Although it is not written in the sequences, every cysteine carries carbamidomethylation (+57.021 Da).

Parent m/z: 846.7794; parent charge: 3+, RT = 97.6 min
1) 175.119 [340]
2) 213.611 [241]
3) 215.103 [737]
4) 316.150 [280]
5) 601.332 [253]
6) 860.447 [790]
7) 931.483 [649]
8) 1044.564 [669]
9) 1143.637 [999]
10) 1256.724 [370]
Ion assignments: 175.119 is y(1) +R, 601.332 is y(5), 860.447 is y(8) +TGT, 931.483 is y(9) +A, 1044.564 is y(10) +L, 1143.637 is y(11) +V, 1256.724 is y(12) +I, 215.103 is b(2) +VD, 316.150 is b(3) +T
Match: VDTTQGPLFADHIVLATGTPITDR
Probability: 90%
Modifications: none
Elemental formula: C112H180N30O37
Calculated mass: 2537.3126 Da
Explained intensity: 95%
Bond coverage: 9 of 23
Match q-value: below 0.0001
Neutral mass: 2537.316 Da

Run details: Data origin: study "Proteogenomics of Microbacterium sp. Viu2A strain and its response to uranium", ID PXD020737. organism=Microbacterium sp. Conditions of this sample: strain: Viu2A. Protease for the digest: trypsin. Instrument: Q Exactive HF.